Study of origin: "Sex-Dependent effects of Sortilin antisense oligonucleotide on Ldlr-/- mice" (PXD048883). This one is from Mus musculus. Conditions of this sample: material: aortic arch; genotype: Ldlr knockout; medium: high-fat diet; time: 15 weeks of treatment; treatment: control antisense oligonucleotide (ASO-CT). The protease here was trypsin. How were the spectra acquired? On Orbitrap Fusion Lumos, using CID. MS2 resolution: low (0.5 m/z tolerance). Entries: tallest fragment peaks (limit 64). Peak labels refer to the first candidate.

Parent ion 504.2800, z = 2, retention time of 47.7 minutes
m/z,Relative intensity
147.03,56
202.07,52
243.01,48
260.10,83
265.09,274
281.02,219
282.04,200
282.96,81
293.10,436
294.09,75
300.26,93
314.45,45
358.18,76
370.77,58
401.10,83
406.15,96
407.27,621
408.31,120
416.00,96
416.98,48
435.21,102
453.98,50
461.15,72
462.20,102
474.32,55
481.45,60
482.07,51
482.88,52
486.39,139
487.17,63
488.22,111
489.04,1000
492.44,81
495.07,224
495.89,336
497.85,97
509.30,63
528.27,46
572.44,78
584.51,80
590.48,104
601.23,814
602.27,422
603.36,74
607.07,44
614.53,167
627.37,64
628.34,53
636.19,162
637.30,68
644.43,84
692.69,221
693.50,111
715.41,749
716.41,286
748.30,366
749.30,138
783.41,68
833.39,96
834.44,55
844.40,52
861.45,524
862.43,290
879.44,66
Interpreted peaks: 147.03 = y1 +K; 260.10 = y2 +L; 407.27 = y3 +F; 202.07 = b3 +SGG; 488.22 = b7; 601.23 = b8 +L; 748.30 = b9 +F; 861.45 = b10 +L; 408.31 = y3 13C; 602.27 = b8 13C; 749.30 = b9 13C; 862.43 = b10 13C
Candidates, best first:
#1 SGGSAGALFLK (0.70)
#2 YEINSLIR (0.05)